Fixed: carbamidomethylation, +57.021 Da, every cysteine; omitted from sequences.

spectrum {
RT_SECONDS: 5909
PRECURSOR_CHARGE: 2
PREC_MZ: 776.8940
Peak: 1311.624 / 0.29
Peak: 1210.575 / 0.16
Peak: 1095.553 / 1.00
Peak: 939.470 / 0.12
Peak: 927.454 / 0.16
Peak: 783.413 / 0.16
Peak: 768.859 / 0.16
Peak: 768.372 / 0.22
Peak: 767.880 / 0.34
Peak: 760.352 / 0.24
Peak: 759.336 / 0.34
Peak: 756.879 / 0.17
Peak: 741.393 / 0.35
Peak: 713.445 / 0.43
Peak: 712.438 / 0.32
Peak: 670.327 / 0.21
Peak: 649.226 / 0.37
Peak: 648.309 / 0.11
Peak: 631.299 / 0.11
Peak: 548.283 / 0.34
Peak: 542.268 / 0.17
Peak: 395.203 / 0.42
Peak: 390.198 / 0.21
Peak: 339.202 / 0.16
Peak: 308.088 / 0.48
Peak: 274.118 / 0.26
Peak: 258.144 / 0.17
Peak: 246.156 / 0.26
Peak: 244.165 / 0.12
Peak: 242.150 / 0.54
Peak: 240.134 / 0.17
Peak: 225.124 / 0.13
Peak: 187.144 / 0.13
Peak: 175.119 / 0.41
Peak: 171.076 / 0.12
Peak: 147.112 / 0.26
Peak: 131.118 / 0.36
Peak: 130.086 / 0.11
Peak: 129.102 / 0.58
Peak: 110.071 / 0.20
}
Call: LQTDPSQIQTHER (prob. 0.90)
Modified residues: none | Elemental formula: C64H105N21O24 | Bond coverage: 7 of 12 | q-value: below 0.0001 | Protein's organism: Danio rerio
Annotation:
mz,ion
110.071,immonium H
175.119,y1
225.124,b2-NH3
242.150,b2
542.268,y4
548.283,y9^2
670.327,y5
767.880,p-H2O^2
768.372,p-NH3^2
783.413,y6
1095.553,y9
1210.575,y10
1311.624,y11

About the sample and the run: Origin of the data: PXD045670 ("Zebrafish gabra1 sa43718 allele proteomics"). Sample source (organism): Danio rerio. The protease here was trypsin. Data acquired on Q Exactive.